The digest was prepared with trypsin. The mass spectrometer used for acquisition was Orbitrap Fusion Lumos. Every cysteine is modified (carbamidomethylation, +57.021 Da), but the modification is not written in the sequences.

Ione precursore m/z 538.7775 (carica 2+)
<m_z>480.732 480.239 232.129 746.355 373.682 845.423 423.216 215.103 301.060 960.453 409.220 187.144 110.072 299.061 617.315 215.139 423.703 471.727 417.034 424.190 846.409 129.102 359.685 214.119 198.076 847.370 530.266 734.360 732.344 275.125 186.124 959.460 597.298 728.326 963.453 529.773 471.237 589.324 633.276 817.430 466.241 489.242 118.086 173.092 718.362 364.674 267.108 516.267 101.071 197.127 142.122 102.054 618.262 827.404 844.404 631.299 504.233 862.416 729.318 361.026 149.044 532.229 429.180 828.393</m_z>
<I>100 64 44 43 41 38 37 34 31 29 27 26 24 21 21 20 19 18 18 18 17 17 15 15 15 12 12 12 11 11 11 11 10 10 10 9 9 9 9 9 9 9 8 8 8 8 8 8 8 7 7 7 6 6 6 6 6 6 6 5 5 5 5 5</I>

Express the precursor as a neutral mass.
1075.540 Da = 2 × (m/z − 1.00728).

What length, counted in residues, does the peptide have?
Number of residues: 9.

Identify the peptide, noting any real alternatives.
LTQHHEVNV, 0.99

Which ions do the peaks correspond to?
118.09	y1
232.13	y2
597.30	y5
734.36	y6
862.42	y7
215.14	b2
617.32	b5
746.36	b6
373.68	b6++
845.42	b7
423.22	b7++
959.46	b8
480.24	b8++
214.12	y2-H2O
215.10	y2-NH3
844.40	y7-H2O
197.13	b2-H2O
364.67	b6-H2O++
828.39	b7-NH3
471.24	b8-H2O++
471.73	b8-NH3++
187.14	a2
589.32	a5
718.36	a6
817.43	a7
529.77	parent-H2O++
530.27	parent-NH3++
267.11	HE internal
275.13	HH internal
504.23	TQHH internal
532.23	QHHE internal
101.07	Q immonium
102.05	E immonium
110.07	H immonium

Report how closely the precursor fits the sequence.
Calculation gives m/z 538.7778, hence an error of -0.6 ppm.